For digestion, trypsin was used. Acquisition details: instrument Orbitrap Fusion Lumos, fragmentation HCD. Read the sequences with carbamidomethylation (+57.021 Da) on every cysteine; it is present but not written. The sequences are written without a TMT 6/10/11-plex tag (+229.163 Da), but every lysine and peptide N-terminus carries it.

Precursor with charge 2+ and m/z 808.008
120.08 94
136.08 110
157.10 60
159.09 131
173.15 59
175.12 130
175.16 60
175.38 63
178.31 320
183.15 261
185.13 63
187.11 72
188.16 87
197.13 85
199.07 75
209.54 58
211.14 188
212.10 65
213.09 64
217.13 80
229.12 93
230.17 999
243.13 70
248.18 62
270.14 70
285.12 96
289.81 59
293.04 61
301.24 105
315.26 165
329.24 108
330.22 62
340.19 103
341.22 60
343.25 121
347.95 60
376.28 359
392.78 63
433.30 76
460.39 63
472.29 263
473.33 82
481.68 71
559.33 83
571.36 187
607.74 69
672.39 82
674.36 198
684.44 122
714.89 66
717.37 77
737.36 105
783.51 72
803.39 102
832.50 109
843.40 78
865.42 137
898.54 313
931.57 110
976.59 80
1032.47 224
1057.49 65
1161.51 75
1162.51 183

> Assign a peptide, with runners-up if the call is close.
IEVLVDVLEK
Match probability: 99%

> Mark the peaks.
- y1, 376.28
- y5, 832.50
- y6, 931.57
- b1, 343.25
- b2, 472.29
- b3, 571.36
- b4, 684.44
- b5, 783.51
- b6, 898.54
- a1, 315.26
- whole tag, 230.17

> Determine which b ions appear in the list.
b1, b2, b3, b4, b5 and b6.

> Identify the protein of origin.
Beta-1,4 N-acetylgalactosaminyltransferase 2 (B4galnt2, Q09199), residues 355 to 364.

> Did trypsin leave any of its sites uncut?
None present.